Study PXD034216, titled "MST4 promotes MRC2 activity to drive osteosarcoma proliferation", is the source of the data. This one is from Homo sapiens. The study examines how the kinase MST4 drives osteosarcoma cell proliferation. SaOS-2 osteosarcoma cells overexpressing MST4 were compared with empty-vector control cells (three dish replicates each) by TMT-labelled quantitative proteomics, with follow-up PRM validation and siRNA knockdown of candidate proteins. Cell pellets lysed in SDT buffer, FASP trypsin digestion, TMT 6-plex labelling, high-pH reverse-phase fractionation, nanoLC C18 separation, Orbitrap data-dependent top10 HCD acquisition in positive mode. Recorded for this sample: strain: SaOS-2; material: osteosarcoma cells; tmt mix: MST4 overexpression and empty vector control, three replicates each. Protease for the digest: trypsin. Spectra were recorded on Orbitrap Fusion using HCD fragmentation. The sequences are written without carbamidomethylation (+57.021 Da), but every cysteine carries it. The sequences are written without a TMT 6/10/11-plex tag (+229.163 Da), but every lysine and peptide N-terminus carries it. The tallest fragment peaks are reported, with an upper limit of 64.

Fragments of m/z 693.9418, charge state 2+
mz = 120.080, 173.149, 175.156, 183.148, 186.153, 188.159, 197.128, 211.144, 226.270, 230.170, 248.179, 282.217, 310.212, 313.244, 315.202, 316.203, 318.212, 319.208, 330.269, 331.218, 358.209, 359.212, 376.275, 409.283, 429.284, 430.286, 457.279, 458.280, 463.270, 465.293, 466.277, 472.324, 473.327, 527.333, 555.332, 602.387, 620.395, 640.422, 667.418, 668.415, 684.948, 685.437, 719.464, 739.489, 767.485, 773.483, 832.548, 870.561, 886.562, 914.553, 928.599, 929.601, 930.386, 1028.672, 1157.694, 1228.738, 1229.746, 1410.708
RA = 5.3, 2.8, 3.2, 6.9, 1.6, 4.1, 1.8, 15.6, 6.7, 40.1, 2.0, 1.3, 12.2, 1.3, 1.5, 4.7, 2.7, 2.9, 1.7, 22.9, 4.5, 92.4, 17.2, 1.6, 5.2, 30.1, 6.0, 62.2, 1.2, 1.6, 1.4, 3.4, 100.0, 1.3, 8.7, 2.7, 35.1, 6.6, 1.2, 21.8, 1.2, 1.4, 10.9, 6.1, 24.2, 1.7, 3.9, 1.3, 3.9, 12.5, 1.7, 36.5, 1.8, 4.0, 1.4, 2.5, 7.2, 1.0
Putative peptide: EVPLVFPK
Chance of being right: 0.99
Not ruled out: n/a
PTMs: only the fixed ones
Elemental formula: C62[13C]8H113N11[15N]2O15
Monoisotopic mass: 1385.8688 Da
Mass error: +0.2 ppm
Intensity explained: 89%
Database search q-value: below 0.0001
Taxon: Homo sapiens
Measured neutral mass: 1385.869 Da
Order taken from the database: none
Ion assignments: 120.080 (imm(F)), 183.148 (PL-CO internal), 197.128 (VP internal), 211.144 (PL internal), 230.170 (cleaved tag), 310.212 (VPL internal), 331.218 (a(1)), 359.212 (b(1)), 376.275 (y(1)), 409.283 (VPLV internal), 430.286 (a(2)), 457.279 (PLVF internal), 458.280 (b(2)), 473.327 (y(2)), 527.333 (a(3)), 555.332 (b(3)), 602.387 (y(3)-H2O), 620.395 (y(3)), 640.422 (a(4)), 668.415 (b(4)), 719.464 (y(4)), 739.489 (a(5)), 767.485 (b(5)), 832.548 (y(5)), 886.562 (a(6)), 914.553 (b(6)), 929.601 (y(6)), 1028.672 (y(7))